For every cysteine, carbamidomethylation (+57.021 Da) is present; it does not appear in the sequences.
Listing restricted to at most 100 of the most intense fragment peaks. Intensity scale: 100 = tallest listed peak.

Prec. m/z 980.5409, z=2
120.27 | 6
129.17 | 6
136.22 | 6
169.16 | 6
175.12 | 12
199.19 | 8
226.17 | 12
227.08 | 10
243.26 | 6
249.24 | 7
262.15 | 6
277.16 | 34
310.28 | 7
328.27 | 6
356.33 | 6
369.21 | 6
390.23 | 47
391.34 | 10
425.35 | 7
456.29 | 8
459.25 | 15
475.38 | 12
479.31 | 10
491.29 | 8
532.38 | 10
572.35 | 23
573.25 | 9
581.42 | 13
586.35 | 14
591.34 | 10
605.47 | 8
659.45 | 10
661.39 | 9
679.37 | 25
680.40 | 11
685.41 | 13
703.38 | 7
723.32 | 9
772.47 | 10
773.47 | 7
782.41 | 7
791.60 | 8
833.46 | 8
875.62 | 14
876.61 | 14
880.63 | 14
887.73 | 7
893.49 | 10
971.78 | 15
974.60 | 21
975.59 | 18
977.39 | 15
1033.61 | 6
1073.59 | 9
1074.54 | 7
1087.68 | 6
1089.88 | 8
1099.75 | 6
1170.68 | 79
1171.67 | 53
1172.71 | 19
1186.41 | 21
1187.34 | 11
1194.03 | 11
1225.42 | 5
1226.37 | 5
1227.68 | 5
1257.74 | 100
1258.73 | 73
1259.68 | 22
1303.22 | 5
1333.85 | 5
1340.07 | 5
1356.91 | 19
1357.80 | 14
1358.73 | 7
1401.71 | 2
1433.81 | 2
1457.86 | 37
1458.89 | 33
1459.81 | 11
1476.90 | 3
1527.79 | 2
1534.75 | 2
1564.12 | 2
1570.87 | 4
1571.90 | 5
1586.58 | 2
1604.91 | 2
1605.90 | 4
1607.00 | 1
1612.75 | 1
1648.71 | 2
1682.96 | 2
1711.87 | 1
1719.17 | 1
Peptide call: FELITVSPVVTIEGNSVR
Certainty: high
Molecular formula: C88H146N22O28 | Calculated monoisotopic mass: 1959.0677 Da | Mass error: -0.2 ppm | Explained intensity: 55% | Cleavages seen: 12 of 17 | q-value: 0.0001 | Order not shown by the fragments: F1-E2, T11-I12, G14-V17
Fragment matches:
| m/z | ion |
|---|---|
| 175.12 | y1+ |
| 249.24 | a2+ |
| 277.16 | b2+ |
| 390.23 | b3+ |
| 391.34 | b3+ 13C |
| 475.38 | y4+ or a4+ |
| 532.38 | y5+ |
| 586.35 | b5-H2O+ |
| 661.39 | y6+ |
| 685.41 | b6-H2O+ |
| 703.38 | b6+ |
| 772.47 | b7-H2O+ |
| 875.62 | y8+ |
| 887.73 | b8+ |
| 971.78 | precursor-H2O++ |
| 974.60 | y9+ |
| 1073.59 | y10+ |
| 1074.54 | y10+ 13C |
| 1170.68 | y11+ |
| 1171.67 | y11+ 13C |
| 1257.74 | y12+ |
| 1258.73 | y12+ 13C |
| 1356.91 | y13+ |
| 1357.80 | y13+ 13C |
| 1457.86 | y14+ |
| 1458.89 | y14+ 13C |
| 1570.87 | y15+ |
| 1571.90 | a15+ |

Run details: Sample source (organism): Arabidopsis thaliana. Affinity purification-mass spectrometry was used to identify proteins interacting with the Arabidopsis histone H3K4 methyltransferase SDG2 and the COMPASS-like subunit S2Lb. Immunoprecipitates from myc-SDG2 and S2Lb-GFP expressing seedlings were compared with wild-type seedling controls across biological replicates. Conditions of this sample: material: seedlings; time: 10 days old. The protein sample was treated with trypsin for digestion. Instrument for these spectra: Orbitrap Fusion. Expect fragment mass errors of up to 0.5 m/z.